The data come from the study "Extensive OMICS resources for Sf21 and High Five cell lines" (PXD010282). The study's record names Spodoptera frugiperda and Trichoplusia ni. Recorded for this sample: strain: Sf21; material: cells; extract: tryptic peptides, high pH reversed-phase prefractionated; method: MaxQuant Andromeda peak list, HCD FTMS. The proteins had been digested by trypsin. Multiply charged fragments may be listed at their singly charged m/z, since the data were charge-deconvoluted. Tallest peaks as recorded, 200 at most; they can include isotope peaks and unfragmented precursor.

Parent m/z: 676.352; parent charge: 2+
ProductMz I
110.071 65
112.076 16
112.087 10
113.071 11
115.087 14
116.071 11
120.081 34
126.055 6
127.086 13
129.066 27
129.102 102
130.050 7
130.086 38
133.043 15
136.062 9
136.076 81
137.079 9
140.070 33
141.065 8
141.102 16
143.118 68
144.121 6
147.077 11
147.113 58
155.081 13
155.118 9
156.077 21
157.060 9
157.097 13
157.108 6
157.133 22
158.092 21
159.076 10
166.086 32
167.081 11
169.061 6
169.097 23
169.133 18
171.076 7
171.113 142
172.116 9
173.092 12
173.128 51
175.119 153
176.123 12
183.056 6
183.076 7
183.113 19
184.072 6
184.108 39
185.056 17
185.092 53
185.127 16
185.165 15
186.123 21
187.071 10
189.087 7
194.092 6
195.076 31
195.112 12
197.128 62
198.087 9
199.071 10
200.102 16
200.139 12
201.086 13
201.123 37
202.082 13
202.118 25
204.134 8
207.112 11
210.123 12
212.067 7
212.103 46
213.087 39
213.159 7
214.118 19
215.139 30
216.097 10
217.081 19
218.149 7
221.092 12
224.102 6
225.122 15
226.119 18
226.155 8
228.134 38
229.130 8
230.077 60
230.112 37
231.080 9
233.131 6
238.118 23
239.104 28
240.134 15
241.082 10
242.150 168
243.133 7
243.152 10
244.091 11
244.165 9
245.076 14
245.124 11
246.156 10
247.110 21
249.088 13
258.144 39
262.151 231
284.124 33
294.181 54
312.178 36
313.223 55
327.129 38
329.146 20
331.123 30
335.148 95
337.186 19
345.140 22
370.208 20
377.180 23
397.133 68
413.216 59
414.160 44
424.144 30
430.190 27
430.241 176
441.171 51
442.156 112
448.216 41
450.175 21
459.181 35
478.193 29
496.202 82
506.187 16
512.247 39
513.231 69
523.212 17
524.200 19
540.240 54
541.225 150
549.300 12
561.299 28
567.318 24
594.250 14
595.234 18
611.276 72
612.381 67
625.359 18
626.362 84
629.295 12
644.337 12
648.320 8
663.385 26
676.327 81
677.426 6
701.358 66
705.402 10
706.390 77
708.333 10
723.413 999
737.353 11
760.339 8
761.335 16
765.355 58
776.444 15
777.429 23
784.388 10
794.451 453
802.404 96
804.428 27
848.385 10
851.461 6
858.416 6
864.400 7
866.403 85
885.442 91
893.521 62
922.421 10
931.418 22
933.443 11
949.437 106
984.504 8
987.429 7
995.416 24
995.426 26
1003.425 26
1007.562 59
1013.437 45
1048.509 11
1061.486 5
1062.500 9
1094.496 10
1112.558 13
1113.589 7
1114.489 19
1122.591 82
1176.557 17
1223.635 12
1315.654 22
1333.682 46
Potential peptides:
- QTDNVAPPVPSAR: confident
Molecular formula: C57H94N18O20
Calculated mass: 1350.6892 Da
Backbone bonds with an ion: 10 of 12
Organism: Spodoptera frugiperda
Observed mass: 1350.689 Da
Interpreted peaks: {"175.119": "y1", "246.156": "y2", "430.241": "y4", "626.362": "y6", "723.413": "y7", "794.451": "y8", "893.521": "y9", "1007.562": "y10", "1122.591": "y11", "1223.635": "y12", "230.112": "b2", "345.140": "b3", "459.181": "b4", "157.108": "y1-H2O", "158.092": "y1-NH3", "229.130": "y2-NH3", "413.216": "y4-NH3", "705.402": "y7-H2O", "706.390": "y7-NH3", "776.444": "y8-H2O", "777.429": "y8-NH3", "212.103": "b2-H2O", "213.087": "b2-NH3", "327.129": "b3-H2O", "441.171": "b4-H2O", "442.156": "b4-NH3", "540.240": "b5-H2O", "541.225": "b5-NH3", "611.276": "b6-H2O", "708.333": "b7-H2O", "202.118": "a2", "141.065": "int(SA-H2O)", "141.102": "int(AP-CO)", "143.118": "int(VA-CO)", "157.097": "int(PS-CO)", "159.076": "int(SA)", "167.081": "int(PS-H2O)", "169.097": "int(AP)", "169.133": "int(PV-CO)", "171.113": "int(VA)", "185.092": "int(PS)", "186.123": "int(NV-CO)", "189.087": "int(TD-CO)", "195.112": "int(PP)", "197.128": "int(PV)", "199.071": "int(TD-H2O)", "202.082": "int(DN-CO)", "214.118": "int(NV)", "217.081": "int(TD)", "230.077": "int(DN)", "294.181": "int(PPV)", "329.146": "int(DNV)", "331.123": "int(TDN)", "430.190": "int(TDNV)", "549.300": "int(PPVPSA)", "112.087": "R-NH3 immonium", "144.121": "int(VA-CO) 13C", "172.116": "int(VA) 13C", "176.123": "y1 13C", "231.080": "int(DN) 13C"}